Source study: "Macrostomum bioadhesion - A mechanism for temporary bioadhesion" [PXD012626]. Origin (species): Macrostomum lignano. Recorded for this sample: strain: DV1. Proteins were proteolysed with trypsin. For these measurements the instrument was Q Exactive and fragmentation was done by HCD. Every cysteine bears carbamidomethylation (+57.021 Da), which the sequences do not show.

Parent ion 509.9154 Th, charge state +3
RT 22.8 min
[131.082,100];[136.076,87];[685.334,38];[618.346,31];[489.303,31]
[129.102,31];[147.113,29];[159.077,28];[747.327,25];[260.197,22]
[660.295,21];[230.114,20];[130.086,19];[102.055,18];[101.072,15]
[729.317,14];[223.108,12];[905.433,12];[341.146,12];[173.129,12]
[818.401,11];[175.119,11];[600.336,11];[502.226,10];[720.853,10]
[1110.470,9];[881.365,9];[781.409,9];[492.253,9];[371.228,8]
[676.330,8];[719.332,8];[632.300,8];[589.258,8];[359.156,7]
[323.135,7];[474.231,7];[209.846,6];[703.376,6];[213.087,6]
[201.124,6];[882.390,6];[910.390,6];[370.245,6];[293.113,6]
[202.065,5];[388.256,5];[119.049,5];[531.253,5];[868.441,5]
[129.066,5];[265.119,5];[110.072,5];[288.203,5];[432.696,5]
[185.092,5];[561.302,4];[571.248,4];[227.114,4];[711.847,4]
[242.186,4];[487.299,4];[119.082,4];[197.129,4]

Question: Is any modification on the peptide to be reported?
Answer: No, nothing to report.

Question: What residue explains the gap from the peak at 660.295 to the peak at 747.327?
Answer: Between the peaks lies a gap of 87.032, matching serine (S), for which the residue mass is 87.032.

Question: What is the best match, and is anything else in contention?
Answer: SASREESYETQIK, probability 99%

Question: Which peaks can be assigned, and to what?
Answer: 131.082 a2 | 136.076 imm Y | 685.334 y11(2+) | 618.346 y5 | 489.303 y4 | 129.102 y1-18 | 147.113 y1 | 159.077 b2 | 747.327 b7 | 260.197 y2 | 660.295 b6 | 230.114 int TQ | 130.086 y1-17 | 102.055 imm E | 101.072 imm Q | 729.317 b7-18 | 341.146 int ETQ-18 | 600.336 y5-18 | 502.226 int SREE | 720.853 y12(2+) | 781.409 y6 | 371.228 y3-17 | 676.330 y11-18(2+) | 719.332 a7 | 632.300 a6 | 359.156 int ETQ | 882.390 a8 | 910.390 b8 | 370.245 y3-18 | 293.113 int YE | 388.256 y3 | 531.253 b5 | 868.441 y7 | 265.119 int YE-28 | 711.847 y12-18(2+) | 242.186 y2-18

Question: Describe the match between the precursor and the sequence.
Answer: Theoretical m/z 509.9144; mass error +2.0 ppm.

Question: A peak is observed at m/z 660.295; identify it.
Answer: You are looking at b6 at m/z 660.295, which corresponds to the first 6 residues (SASREE), charge 1+.

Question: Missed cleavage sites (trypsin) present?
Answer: The missed-cleavage count is 1, with no cut after R4.